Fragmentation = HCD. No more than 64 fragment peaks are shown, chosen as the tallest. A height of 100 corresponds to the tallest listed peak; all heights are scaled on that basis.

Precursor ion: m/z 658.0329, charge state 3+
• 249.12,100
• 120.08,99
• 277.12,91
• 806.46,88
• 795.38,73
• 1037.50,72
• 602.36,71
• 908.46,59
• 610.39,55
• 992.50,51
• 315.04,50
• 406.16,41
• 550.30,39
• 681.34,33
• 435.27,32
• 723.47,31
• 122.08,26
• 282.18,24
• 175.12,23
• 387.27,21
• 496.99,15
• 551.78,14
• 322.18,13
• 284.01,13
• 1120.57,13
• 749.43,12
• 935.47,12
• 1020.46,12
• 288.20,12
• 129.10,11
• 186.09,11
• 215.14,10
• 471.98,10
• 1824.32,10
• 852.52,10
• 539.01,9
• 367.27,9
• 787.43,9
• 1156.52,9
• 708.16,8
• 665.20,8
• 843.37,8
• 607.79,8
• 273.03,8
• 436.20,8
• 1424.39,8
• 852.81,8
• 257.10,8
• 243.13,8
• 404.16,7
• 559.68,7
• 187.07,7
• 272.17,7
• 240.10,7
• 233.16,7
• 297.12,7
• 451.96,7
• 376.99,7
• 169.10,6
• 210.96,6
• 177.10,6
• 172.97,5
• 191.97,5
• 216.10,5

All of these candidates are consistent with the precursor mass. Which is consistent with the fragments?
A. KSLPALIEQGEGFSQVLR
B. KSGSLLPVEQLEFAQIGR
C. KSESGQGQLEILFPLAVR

Selected: A, KSLPALIEQGEGFSQVLR. Matches (b and y ions) = 11 for A, 1 for B and 1 for C.

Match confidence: almost certain
What each peak is:
immonium F: 120.08
y1: 175.12
int(LPA): 282.18
y2: 288.20
y3: 387.27
y10-H2O²⁺: 551.78
y5: 602.36
b6: 610.39
b7: 723.47
y6: 749.43
y7: 806.46
b8: 852.52
y9: 992.50
y10: 1120.57